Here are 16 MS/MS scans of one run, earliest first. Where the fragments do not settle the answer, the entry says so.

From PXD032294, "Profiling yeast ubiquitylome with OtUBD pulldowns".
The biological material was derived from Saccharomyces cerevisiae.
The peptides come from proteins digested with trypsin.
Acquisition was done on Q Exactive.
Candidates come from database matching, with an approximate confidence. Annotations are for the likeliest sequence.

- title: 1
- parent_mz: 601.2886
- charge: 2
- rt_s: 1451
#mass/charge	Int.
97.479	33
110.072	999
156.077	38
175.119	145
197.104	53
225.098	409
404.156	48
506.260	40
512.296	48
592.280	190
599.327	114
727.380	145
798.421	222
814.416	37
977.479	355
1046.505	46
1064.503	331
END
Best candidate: not identified

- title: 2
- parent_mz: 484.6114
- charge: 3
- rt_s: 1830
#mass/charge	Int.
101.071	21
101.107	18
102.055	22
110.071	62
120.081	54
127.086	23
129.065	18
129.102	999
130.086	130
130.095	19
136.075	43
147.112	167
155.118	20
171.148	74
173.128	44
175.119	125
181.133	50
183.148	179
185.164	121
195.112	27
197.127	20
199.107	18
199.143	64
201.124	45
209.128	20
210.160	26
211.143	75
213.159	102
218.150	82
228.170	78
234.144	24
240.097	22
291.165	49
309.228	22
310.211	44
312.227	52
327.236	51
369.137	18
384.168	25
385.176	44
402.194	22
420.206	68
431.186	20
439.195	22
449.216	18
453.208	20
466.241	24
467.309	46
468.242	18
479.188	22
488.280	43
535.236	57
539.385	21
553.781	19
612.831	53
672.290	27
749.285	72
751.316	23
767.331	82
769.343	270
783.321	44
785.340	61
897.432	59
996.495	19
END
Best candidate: unknown

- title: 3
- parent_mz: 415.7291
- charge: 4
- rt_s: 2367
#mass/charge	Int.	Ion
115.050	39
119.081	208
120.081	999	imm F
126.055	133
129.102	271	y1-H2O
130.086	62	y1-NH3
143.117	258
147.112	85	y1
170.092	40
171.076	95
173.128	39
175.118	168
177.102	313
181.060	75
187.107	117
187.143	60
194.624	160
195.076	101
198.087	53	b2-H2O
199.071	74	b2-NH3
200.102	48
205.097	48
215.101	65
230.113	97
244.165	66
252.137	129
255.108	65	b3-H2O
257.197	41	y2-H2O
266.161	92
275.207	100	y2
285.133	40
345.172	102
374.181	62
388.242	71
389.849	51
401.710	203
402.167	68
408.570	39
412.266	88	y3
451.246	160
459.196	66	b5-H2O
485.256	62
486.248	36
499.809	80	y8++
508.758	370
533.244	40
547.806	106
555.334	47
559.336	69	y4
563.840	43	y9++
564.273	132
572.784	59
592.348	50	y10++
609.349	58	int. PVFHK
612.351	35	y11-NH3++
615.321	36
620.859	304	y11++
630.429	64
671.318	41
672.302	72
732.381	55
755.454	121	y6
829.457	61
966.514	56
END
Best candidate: QSGFGGQTK[Methyl]PVFHKK (90%)
Modified residues: methylation on K9
Error: -1.2 ppm
Explained intensity: 38%
Bonds covered: 9 of 14

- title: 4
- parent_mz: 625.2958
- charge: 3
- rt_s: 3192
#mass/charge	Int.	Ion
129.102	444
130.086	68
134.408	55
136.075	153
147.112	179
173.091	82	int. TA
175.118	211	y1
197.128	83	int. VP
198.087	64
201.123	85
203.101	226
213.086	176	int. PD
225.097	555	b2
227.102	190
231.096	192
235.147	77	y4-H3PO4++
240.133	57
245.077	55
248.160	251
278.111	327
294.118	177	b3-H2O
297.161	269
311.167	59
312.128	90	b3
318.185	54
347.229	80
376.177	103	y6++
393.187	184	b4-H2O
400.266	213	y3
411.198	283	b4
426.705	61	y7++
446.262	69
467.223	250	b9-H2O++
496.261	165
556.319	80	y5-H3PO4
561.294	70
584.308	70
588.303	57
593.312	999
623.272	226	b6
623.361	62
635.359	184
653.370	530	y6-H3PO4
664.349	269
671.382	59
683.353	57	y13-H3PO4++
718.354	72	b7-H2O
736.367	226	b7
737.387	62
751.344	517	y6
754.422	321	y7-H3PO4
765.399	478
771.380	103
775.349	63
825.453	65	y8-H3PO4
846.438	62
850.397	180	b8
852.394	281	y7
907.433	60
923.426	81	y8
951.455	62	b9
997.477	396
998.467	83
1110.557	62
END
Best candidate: SHSVPDLNTATPSS[Phospho]PKR (95%)
Modified residues: phosphorylation on S14
Error: -4.0 ppm
Explained intensity: 46%
Bonds covered: 11 of 16

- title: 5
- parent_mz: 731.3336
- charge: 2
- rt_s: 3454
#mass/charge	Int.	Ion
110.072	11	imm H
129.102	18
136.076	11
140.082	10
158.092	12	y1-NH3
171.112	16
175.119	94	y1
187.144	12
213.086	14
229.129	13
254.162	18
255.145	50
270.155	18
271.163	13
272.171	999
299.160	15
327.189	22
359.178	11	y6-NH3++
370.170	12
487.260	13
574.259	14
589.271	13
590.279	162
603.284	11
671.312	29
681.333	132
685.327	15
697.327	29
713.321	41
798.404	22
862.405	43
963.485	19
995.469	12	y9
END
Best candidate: AQHESSSPVLC[Methylthio]TR via the M+1 peak (50%); alternatively something else (50%)

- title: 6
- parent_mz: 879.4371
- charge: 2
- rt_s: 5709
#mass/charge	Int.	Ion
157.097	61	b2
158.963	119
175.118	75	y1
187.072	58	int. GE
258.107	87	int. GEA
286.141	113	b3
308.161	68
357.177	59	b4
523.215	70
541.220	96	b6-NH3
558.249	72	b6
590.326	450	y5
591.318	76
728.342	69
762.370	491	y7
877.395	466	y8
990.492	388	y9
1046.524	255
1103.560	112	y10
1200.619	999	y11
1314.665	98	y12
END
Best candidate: VGEASNPLLDGN[Deamidated]NLSTR (85%); alternatively VGEASNPLLDGNN[Deamidated]LSTR (10%)
Positional isomers that this scan does not fully resolve.
Modified residues: deamidation on N12
Error: +0.3 ppm
Explained intensity: 85%
Bonds covered: 11 of 16

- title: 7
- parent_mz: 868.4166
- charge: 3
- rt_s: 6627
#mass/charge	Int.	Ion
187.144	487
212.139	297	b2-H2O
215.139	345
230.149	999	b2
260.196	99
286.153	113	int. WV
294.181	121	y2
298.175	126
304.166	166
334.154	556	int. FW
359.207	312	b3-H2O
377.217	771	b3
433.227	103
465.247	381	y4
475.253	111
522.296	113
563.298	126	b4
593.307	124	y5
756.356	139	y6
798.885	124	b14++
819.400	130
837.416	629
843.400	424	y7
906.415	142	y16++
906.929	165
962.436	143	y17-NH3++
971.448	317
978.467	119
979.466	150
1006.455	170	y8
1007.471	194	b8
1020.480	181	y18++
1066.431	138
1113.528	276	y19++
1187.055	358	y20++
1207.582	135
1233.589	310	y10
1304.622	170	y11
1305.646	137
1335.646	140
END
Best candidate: TKFWVESEGPHANLYSYQGNFK via the M+1 peak (99%)
Modified residues: none
Explained intensity: 64%
Bonds covered: 13 of 21

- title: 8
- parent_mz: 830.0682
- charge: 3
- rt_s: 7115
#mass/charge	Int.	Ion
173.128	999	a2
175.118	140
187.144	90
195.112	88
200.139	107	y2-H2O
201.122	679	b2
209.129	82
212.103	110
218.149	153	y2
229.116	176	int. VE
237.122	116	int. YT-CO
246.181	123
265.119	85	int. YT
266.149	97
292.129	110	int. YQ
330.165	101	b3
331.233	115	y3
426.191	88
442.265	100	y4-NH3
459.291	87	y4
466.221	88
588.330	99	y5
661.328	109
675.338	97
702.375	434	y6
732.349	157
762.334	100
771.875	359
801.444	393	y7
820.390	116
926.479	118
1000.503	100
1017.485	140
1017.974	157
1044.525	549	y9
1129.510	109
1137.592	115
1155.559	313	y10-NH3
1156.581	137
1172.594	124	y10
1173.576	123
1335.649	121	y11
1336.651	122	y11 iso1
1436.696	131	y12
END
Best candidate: TVEYTASDLATYQNEVNEQIAK via the M+1 peak (99%)
Modified residues: none
Explained intensity: 64%
Bonds covered: 12 of 21

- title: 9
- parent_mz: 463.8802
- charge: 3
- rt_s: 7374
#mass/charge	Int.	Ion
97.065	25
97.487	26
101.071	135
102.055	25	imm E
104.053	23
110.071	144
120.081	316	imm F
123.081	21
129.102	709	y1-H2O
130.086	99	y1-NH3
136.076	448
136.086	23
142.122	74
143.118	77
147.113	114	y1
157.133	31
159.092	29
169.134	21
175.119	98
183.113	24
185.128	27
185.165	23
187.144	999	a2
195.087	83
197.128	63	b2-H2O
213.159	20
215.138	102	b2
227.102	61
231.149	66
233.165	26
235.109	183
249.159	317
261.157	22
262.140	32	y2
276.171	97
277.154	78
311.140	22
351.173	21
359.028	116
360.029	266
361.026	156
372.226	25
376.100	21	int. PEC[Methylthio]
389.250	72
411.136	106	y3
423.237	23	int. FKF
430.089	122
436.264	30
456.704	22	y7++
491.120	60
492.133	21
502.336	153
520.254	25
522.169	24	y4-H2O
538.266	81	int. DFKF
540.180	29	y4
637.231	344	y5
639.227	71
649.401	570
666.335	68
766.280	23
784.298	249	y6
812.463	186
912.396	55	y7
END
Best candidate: TIDFKFPEC[Methylthio]DK via the M+1 peak (99%)
Modified residues: methylthio (MMTS) blocking on C9
Explained intensity: 45%
Bonds covered: 8 of 10

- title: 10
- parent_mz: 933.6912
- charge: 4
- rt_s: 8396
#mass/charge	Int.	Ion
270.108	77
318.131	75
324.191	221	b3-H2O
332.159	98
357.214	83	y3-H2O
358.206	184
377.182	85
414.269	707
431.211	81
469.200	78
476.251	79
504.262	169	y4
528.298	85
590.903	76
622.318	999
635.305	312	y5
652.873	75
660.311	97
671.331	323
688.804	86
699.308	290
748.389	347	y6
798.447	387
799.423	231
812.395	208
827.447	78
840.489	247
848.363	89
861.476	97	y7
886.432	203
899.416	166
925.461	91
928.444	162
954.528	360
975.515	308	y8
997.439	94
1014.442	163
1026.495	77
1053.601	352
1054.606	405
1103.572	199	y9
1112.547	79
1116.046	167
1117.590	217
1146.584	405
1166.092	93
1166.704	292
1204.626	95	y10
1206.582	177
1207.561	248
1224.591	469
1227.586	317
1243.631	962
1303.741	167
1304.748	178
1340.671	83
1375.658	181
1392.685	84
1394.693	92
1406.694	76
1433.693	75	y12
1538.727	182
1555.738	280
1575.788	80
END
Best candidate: EVIEPYGFYAHAGHSYSSTSINDTQNLLMEEVK via the M+2 peak (90%)
Modified residues: none
Explained intensity: 14%
Bonds covered: 8 of 32

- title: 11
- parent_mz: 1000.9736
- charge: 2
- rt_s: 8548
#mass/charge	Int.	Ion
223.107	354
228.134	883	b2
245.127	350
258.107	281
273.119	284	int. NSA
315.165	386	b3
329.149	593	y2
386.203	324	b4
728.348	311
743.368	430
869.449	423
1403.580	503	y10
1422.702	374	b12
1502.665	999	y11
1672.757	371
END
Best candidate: LNSAIVYDRDFQYSYF (90%)
Modified residues: none
Error: +0.5 ppm
Explained intensity: 63%
Bonds covered: 7 of 15

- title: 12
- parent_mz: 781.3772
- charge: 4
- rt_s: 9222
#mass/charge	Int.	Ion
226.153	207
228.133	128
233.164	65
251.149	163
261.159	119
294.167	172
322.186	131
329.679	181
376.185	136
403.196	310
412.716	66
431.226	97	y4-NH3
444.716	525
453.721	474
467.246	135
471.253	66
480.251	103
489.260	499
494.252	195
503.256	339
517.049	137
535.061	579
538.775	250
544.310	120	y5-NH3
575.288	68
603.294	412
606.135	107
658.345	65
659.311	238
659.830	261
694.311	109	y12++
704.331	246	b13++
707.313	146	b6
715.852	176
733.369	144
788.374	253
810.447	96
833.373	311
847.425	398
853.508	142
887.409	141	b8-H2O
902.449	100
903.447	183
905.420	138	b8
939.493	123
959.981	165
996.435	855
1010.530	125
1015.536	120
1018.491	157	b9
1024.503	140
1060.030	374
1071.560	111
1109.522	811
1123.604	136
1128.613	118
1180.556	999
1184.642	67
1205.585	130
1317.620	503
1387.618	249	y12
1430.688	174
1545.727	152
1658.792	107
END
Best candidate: YFTHASPTLFNAGTPKPQMSSC[Methylthio]FLVAMK via the M+2 peak (60%); alternatively something else (40%)

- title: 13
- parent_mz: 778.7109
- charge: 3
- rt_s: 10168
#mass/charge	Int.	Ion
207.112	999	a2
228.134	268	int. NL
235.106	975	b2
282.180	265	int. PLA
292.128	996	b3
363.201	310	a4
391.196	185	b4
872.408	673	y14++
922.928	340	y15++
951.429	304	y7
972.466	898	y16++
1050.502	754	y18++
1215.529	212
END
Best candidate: YAGVVTPLANLFDEFQWGER with a sodium ion in place of a proton (+21.982 Da); the site is not settled (40%); alternatively something else (60%)

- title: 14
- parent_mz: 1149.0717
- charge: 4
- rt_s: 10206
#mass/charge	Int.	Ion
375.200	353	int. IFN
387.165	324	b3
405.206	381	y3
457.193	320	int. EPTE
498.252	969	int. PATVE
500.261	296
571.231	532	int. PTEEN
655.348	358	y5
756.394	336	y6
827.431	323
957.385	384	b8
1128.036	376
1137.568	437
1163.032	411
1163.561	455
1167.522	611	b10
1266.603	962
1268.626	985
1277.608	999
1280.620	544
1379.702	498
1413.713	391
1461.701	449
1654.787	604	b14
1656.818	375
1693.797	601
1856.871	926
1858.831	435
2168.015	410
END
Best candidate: AWEPTEENPIIFNLPATVEVASPNVYADQIEYFSTHITER via the M+2 peak (50%); alternatively something else (50%)

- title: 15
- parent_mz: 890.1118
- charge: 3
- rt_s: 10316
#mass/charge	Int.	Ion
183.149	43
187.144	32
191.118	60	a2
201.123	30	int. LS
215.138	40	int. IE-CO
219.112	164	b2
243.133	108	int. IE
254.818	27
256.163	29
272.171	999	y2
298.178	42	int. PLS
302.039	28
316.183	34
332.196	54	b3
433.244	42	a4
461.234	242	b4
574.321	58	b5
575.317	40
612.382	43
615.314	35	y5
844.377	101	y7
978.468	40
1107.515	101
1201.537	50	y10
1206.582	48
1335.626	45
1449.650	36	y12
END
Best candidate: AFIEIPLSYIATFEDIDNDLDPR via the M+1 peak (90%)
Modified residues: none
Explained intensity: 80%
Bonds covered: 9 of 22

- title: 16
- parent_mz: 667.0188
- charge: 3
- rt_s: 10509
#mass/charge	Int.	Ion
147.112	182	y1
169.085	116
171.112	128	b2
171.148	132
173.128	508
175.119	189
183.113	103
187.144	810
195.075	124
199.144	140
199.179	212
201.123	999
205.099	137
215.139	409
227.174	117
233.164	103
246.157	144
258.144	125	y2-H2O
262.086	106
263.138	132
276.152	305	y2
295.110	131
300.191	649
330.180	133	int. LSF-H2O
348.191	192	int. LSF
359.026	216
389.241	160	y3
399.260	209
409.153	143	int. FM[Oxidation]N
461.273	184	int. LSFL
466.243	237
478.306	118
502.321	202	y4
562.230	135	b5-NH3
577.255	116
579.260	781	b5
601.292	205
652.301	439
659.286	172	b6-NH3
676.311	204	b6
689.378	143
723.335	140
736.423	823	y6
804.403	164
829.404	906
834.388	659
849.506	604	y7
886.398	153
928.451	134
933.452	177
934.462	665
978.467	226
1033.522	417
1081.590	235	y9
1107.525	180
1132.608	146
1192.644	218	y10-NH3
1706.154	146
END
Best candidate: VAFM[Oxidation]NPLQTMLSFLIEK via the M+1 peak (98%)
Modified residues: oxidation on M4
Explained intensity: 31%
Bonds covered: 10 of 16